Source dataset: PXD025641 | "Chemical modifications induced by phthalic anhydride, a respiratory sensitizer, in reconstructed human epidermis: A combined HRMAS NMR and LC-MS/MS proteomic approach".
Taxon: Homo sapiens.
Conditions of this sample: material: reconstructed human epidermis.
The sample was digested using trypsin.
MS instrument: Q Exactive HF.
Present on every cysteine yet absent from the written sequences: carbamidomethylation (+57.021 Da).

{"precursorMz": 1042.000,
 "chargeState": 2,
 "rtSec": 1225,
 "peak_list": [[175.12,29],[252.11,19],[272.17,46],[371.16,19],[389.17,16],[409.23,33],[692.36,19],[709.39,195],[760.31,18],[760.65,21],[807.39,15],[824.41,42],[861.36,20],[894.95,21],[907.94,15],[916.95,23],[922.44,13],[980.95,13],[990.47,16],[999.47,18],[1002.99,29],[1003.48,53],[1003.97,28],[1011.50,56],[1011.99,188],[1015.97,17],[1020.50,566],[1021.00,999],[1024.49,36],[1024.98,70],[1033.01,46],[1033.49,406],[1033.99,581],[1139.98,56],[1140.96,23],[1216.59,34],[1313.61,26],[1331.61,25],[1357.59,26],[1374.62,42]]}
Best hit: NHHGSAQEQLR(cit)DGSRHPR (uncertain, 40%)
Measured neutral mass: 2081.985 Da
Peak labels: {"1033.99": "prec-NH3++ iso1", "1033.49": "prec-NH3++", "709.39": "y6", "272.17": "y2", "824.41": "y7", "1374.62": "b12", "409.23": "y3", "175.12": "y1", "1357.59": "b12-NH3", "861.36": "b8", "252.11": "b2", "692.36": "y6-NH3", "371.16": "b3-H2O", "389.17": "b3", "807.39": "y7-NH3", "907.94": "y16-NH3++"}